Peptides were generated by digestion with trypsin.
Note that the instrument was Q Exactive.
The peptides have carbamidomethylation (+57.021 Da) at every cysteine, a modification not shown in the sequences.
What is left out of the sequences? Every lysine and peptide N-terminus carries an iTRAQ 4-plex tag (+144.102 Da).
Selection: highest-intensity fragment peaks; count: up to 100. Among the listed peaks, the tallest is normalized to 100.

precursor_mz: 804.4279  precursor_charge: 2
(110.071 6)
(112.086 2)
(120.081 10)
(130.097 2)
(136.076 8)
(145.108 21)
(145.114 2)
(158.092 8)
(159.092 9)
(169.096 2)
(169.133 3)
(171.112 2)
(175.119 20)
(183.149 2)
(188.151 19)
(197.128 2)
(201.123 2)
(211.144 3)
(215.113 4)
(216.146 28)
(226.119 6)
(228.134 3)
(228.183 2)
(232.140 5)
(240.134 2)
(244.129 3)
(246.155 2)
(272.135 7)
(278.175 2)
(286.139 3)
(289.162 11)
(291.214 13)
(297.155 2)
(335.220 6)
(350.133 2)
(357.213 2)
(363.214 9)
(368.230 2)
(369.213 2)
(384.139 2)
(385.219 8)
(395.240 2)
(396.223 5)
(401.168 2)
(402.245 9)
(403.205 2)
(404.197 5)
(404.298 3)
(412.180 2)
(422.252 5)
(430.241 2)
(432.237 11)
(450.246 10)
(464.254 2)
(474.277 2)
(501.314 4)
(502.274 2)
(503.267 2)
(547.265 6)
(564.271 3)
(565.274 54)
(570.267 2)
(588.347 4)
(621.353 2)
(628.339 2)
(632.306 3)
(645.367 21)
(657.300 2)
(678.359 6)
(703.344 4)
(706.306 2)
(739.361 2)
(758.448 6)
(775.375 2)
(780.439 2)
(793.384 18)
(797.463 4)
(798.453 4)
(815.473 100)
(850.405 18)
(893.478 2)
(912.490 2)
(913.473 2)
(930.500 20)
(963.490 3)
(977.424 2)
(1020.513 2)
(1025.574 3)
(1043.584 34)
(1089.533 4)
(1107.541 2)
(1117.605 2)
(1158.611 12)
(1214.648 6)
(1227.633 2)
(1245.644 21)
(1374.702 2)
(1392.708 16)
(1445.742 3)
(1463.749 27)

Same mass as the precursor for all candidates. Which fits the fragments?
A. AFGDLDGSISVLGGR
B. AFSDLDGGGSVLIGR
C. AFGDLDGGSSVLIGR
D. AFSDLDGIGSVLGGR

Candidate D, AFSDLDGIGSVLGGR.

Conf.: 0.99
Ion assignments: 815.473 = y9, 565.274 = b4, 1043.584 = y11, 216.146 = b1, 145.108 = tag ion, 645.367 = y7, 1245.644 = y13, 930.500 = y10, 175.119 = y1, 188.151 = a1, 850.405 = b7, 793.384 = b6, 1392.708 = y14, 1158.611 = y12, 432.237 = b3-H2O, 289.162 = y3, 450.246 = b3, 120.081 = immonium F, 363.214 = b2, 402.245 = y4, 158.092 = y1-NH3, 385.219 = y4-NH3, 272.135 = y3-NH3, 758.448 = y8, 678.359 = b5, 335.220 = a2, 226.119 = int. GSV-H2O, 547.265 = b4-H2O, 422.252 = a3, 232.140 = y2, 1089.533 = b10-H2O, 215.113 = y2-NH3, 588.347 = y6, 501.314 = y5, 797.463 = y9-H2O, 798.453 = y9-NH3, 963.490 = b8, 228.134 = int. GIG, 1025.574 = y11-H2O, 286.139 = int. LDG, 244.129 = int. GSV, 350.133 = int. FSD, 112.086 = immonium R-NH3, 1374.702 = y14-H2O, 628.339 = y7-NH3, 171.112 = int. GI, 912.490 = y10-H2O, 1020.513 = b9, 775.375 = b6-H2O, 1227.633 = y13-H2O, 1107.541 = b10, 357.213 = int. IGSV, 401.168 = int. DLDG, 913.473 = y10-NH3